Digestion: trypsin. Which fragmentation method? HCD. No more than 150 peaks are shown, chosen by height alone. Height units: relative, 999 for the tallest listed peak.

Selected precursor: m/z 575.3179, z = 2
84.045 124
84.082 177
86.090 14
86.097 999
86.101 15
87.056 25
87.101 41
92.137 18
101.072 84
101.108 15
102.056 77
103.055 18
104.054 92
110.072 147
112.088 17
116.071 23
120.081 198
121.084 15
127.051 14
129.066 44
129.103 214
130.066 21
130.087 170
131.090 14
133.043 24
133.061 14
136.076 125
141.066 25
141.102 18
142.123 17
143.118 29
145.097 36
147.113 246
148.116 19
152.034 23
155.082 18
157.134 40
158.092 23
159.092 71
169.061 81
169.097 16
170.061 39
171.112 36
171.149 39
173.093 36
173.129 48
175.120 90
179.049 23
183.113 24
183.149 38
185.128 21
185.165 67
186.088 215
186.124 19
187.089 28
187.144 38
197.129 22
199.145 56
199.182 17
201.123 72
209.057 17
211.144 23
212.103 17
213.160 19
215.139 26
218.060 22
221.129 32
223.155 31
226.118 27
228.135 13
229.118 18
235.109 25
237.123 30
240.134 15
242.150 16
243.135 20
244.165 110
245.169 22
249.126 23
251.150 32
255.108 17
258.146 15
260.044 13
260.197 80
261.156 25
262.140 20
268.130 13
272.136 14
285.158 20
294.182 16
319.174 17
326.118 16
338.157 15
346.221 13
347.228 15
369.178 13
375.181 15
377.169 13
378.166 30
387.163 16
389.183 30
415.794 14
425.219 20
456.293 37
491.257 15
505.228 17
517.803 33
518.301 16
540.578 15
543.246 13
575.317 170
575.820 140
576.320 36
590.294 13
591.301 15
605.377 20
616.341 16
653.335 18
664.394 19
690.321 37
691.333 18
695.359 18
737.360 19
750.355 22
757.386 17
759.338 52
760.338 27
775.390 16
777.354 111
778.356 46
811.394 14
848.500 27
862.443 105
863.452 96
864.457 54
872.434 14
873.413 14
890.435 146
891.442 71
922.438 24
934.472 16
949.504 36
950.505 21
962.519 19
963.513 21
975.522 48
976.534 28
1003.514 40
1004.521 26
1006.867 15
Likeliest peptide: DRDVFGSIIK
Estimated probability: 99%
PTMs: none
Molecular formula: C51H84N14O16
Monoisotopic mass: 1148.6190 Da
Error: +2.0 ppm
Order not shown by the fragments: V4-G6
Fragment annotation:
84.08  imm(K-NH3)
86.10  imm(L/I)
87.10  imm(L/I) M+1
101.11  imm(K)
112.09  imm(R-NH3)
120.08  imm(F)
121.08  imm(F) M+1
129.10  y1-H2O
130.09  y1-NH3
131.09  y1-NH3 M+1
147.11  y1
148.12  y1 M+1
240.13  int(GSI-H2O)
255.11  b2-NH3
258.15  int(GSI)
260.20  y2
272.14  b2
387.16  b3
389.18  b7(2+)
517.80  y9(2+)
518.30  y9(2+) M+1
575.32  precursor(2+)
575.82  precursor(2+) M+1
576.32  precursor(2+) M+2
690.32  b6
759.34  b7-H2O
760.34  b7-H2O M+1
777.35  b7
778.36  b7 M+1
862.44  a8
863.45  a8 M+1
864.46  a8 M+2
872.43  b8-H2O
873.41  b8-NH3
890.44  b8
891.44  b8 M+1
975.52  a9
976.53  a9 M+1
1003.51  b9
1004.52  b9 M+1